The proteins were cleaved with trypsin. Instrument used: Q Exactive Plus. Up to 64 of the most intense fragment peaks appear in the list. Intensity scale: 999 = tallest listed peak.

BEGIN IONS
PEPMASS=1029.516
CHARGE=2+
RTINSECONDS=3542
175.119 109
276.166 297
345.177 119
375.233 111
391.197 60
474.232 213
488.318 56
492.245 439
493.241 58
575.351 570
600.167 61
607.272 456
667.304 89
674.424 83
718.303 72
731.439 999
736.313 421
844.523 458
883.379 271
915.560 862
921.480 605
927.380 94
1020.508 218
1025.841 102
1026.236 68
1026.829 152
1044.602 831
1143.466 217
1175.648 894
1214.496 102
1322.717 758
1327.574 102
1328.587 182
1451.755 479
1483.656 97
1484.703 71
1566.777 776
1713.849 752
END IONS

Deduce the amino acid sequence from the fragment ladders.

Taking the precursor at m/z 1029.516 with its charge of 2+, we get a neutral mass of 2057.017 Da.

y series | from C-terminus | start H2O + H+ (19.018):
y1 175.119: +156.101 = R
y2 276.166: +101.047 = T
y3 375.233: +99.067 = V
y4 488.318: +113.085 = L/I
y5 575.351: +87.033 = S
y6 674.424: +99.073 = V
y7 731.439: +57.015 = G
y8 844.523: +113.084 = L/I
y9 915.560: +71.037 = A
y10 1044.602: +129.042 = E
y11 1175.648: +131.046 = M
y12 1322.717: +147.069 = F
y13 1451.755: +129.038 = E
y14 1566.777: +115.022 = D
y15 1713.849: +147.072 = F
Delta (MH+ - last y): 344.18 = a stretch of undetermined residues

b ladder, starting at 1.007 for a proton, read from the N-terminus:
b? 345.177: +344.170 = a stretch of undetermined residues
b? 492.245: +147.068 = F
b? 607.272: +115.027 = D
b? 736.313: +129.041 = E
b? 883.379: +147.066 = F
b? 1143.466: +260.087 = perhaps E + M (order unknown)
b? 1214.496: +71.030 = A
b? 1327.574: +113.078 = L/I
b? 1483.656: +156.082 = perhaps R, or G + V (order unknown)

What the steps support is (344.170 Da)FDEFMEALGVSLVTR; they leave the rest open. L = Leu or Ile.

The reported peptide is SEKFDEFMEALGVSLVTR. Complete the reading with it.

SEK weighs 344.170, for the gap of 344.170.
Whole peptide: calculated 2057.014 Da, measured 2057.017.

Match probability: 99%
Assigned peaks: 175.119 = y1; 276.166 = y2; 345.177 = b3; 375.233 = y3; 391.197 = internal KFD; 474.232 = b4-H2O; 488.318 = y4; 492.245 = b4; 575.351 = y5; 607.272 = b5; 674.424 = y6; 718.303 = b6-H2O; 731.439 = y7; 736.313 = b6; 844.523 = y8; 883.379 = b7; 915.560 = y9; 921.480 = y16²⁺; 1020.508 = prec-H2O²⁺; 1044.602 = y10; 1143.466 = b9; 1175.648 = y11; 1214.496 = b10; 1322.717 = y12; 1327.574 = b11; 1451.755 = y13; 1483.656 = b13; 1566.777 = y14; 1713.849 = y15